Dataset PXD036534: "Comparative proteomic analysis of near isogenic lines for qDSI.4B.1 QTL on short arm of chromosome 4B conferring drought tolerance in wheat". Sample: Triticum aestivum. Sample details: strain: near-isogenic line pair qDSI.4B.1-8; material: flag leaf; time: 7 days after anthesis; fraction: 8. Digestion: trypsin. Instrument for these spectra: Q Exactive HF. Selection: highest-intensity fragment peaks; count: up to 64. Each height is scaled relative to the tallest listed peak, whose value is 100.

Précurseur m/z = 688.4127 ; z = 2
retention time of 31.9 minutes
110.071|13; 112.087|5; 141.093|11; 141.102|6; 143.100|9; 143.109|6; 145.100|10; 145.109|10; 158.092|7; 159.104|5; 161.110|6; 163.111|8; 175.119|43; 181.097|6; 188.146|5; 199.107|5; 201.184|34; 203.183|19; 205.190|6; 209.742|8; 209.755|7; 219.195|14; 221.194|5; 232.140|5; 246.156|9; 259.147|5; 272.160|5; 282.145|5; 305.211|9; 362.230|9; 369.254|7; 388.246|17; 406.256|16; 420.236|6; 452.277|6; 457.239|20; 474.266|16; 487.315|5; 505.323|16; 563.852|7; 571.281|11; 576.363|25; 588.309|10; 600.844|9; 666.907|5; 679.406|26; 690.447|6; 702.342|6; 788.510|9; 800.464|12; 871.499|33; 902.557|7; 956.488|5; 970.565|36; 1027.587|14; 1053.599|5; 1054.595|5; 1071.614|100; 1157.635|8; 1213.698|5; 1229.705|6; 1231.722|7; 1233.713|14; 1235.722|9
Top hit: [iTRAQ8plex]-TVAIVNPTTR
Estimated probability: 0.99
Monoisotopic mass: 1374.8138 Da
Mass error: -2.1 ppm
Precursor neutral mass: 1374.811 Da
Ions assigned: [(175.119, "y1"), (970.565, "y9"), (871.499, "y8"), (679.406, "prec-H2O^2"), (576.363, "b3"), (457.239, "y4-NH3"), (406.256, "b1"), (474.266, "y4"), (505.323, "b2"), (800.464, "y7"), (571.281, "y5-NH3"), (588.309, "y5"), (788.510, "b5"), (305.211, "whole tag"), (158.092, "y1-NH3"), (902.557, "b6"), (112.087, "immonium R-NH3"), (487.315, "b2-H2O")]